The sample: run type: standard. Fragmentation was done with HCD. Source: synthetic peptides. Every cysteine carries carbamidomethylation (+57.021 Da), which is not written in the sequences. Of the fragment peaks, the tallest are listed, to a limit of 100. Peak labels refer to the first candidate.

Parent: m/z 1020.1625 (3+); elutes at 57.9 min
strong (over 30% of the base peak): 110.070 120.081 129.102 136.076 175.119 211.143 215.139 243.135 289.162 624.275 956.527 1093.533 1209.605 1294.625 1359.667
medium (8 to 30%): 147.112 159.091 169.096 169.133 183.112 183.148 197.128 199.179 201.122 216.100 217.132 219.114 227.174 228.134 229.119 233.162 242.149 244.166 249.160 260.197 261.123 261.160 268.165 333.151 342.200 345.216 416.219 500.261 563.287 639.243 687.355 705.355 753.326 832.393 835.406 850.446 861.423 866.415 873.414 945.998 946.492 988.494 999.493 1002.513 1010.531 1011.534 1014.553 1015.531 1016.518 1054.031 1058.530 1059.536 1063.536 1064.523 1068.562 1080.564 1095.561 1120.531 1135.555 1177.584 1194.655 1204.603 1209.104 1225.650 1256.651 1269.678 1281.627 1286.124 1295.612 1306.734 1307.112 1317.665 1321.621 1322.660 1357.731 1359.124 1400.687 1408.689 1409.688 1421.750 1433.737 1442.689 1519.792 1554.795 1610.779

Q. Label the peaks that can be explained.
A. y1 +R at 175.119; y2 +N at 289.162; y5 +GYD at 624.275; y6 +E at 753.326; y7 +L at 866.415; y9 +NL at 1093.533; y11 +LD at 1321.621; y16++ at 945.998; y18++ +SE at 1054.031; y19++ +Y at 1135.555; y20++ +F at 1209.104; y22++ +GN at 1294.625; y23++ +E at 1359.124; y24++ +V at 1408.689; b2 +LE at 243.135; b3 +V at 342.200; b25++ at 1442.689; y22-NH3++ at 1286.124; b21-NH3++ at 1209.605; a2 at 215.139; imm(F) at 120.081; imm(Y) at 136.076; y16++ 13C at 946.492

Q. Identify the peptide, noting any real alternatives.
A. LEVEGNFYSENVSRILDNLLEGYDNR - near certain